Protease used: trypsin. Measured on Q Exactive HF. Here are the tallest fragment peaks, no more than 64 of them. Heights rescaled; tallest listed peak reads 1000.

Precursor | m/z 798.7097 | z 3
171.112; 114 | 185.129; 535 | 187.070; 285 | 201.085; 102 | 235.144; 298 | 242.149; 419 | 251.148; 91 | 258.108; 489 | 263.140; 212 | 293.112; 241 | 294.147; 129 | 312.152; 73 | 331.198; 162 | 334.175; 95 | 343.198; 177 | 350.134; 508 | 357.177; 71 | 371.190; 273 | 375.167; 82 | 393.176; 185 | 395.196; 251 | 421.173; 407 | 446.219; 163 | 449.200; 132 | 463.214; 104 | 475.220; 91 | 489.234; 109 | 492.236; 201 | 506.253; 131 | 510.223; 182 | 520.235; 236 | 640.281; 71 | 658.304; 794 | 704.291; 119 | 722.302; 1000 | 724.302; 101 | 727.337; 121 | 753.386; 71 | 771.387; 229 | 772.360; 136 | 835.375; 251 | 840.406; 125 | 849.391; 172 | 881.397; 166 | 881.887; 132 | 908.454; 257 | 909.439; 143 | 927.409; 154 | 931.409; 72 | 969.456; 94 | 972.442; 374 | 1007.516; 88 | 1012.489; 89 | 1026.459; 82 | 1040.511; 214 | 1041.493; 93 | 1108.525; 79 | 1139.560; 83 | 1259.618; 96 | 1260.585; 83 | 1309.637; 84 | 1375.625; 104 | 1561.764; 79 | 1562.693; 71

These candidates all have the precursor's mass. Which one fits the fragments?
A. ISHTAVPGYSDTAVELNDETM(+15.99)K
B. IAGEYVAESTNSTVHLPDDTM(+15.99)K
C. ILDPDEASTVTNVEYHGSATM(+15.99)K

Pick B, IAGEYVAESTNSTVHLPDDTM(+15.99)K.

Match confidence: firm, 99%
Interpreted peaks: 294.147 = y2, 395.196 = y3, 510.223 = y4, 722.302 = y6, 835.375 = y7, 972.442 = y8, 1259.618 = y11, 881.397 = y16 2+, 185.129 = b2, 242.149 = b3, 371.190 = b4, 331.198 = y3-CH4SO, 446.219 = y4-CH4SO, 658.304 = y6-CH4SO, 704.291 = y6-H2O, 771.387 = y7-CH4SO, 1007.516 = y9-CH4SO, 1309.637 = y12-CH4SO, 772.360 = y14-H2O 2+, 343.198 = a4, 258.108 = internal AGE, 334.175 = internal YVA, 350.134 = internal GEY, 421.173 = internal AGEY, 449.200 = internal GEYV, 463.214 = internal EYVA